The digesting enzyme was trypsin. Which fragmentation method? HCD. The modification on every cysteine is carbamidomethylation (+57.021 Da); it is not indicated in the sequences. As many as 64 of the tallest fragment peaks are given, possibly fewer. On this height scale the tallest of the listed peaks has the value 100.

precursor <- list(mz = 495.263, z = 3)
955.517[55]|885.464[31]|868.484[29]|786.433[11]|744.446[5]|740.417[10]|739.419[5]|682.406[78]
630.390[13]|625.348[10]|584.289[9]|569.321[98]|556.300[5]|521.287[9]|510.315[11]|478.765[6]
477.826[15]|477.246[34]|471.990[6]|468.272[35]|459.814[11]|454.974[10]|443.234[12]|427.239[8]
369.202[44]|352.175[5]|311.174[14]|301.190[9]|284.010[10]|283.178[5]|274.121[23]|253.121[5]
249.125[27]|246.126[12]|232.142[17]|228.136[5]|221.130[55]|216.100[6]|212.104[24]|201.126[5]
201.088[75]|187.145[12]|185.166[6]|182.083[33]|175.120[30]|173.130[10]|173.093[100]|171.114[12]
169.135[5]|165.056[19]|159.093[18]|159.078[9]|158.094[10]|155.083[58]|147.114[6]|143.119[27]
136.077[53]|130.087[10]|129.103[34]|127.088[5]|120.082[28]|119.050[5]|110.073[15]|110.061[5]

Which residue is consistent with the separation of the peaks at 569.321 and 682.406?
Taking the difference yields 113.085, in agreement with leucine or isoleucine (L/I), residue mass 113.084.

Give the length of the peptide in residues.
It contains 14 residues.

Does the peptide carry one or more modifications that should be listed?
No, there is none to report.

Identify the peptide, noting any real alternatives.
AEATGVSWITVHGR
How sure: confident
Lower-ranked matches: nothing close

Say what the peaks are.
175.120 (y1), 232.142 (y2), 369.202 (y3), 468.272 (y4), 569.321 (y5), 682.406 (y6), 868.484 (y7), 955.517 (y8), 201.088 (b2), 158.094 (y1-NH3), 352.175 (y3-NH3), 173.093 (a2), 159.078 (int TG), 173.130 (int TV-CO), 201.126 (int TV), 246.126 (int SW-CO), 274.121 (int SW), 110.073 (Imm-H), 159.093 (Imm-W)

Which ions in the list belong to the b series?
b2.

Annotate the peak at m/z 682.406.
The signal at m/z 682.406 is annotated y6: the last 6 residues (ITVHGR), charge 1+.

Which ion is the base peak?
The ion at m/z 173.093 is a2, corresponding to the first 2 residues (AE), charge 1+, minus CO.